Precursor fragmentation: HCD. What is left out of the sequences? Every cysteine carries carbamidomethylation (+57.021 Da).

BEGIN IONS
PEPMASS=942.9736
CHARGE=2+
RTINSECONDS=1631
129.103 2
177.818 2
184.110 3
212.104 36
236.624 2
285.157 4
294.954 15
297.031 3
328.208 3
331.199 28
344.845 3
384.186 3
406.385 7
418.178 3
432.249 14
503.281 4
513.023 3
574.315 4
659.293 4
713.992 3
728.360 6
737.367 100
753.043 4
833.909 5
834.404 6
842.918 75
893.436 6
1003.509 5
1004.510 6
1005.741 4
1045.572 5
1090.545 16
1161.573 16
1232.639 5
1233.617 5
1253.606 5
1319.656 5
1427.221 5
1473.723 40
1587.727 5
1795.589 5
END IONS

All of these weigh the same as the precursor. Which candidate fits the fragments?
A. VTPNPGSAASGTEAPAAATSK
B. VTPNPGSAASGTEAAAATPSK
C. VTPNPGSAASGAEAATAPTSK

VTPNPGSAASGTEAAAATPSK, option B.

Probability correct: 99%
Peaks accounted for: y17++ at 737.367; y19++ at 842.918; y17+ at 1473.723; int. PN at 212.104; y3+ at 331.199; y12+ at 1090.545; y13+ at 1161.573; y4+ at 432.249; y19-NH3++ at 834.404; y17-H2O++ at 728.360; y11+ isotope at 1004.510; y20++ at 893.436; y11+ at 1003.509; y15+ at 1319.656; y19-H2O++ at 833.909; y5+ at 503.281; y6+ at 574.315; int. AAAA at 285.157; int. PGSAA at 384.186; int. PN-CO at 184.110; y1-H2O+ at 129.103